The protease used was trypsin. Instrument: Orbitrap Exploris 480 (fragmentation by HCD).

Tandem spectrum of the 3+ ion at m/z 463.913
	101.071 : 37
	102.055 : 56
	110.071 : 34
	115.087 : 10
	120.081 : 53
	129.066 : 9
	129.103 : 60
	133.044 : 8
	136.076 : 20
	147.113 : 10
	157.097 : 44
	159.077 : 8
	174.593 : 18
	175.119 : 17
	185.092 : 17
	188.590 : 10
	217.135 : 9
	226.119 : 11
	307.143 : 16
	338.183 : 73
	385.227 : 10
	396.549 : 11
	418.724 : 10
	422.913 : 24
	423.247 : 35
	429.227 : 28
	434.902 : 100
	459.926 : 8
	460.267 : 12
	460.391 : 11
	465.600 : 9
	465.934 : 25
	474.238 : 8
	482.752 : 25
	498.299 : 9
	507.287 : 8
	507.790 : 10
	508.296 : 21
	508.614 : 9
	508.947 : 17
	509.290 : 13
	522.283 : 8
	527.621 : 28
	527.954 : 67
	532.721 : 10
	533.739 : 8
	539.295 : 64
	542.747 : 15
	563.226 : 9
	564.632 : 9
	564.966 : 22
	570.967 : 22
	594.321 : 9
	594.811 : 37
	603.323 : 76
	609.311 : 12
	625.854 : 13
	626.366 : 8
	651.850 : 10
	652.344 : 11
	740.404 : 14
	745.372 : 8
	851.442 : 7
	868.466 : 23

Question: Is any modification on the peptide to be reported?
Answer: Nope.

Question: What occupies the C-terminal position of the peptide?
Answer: Arginine [R].

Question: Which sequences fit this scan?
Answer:
* SPQLQNLRDYR (high)

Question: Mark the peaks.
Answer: 101.07 imm. Q, 136.08 imm. Y, 157.10 a2, 175.12 y1, 185.09 b2, 338.18 y2, 418.72 y6²⁺, 434.90 y10³⁺, 474.24 y7-NH3²⁺, 482.75 y7²⁺, 539.30 y8²⁺, 594.32 y9-H2O²⁺, 594.81 y9-NH3²⁺, 603.32 y9²⁺, 609.31 y4, 651.85 y10²⁺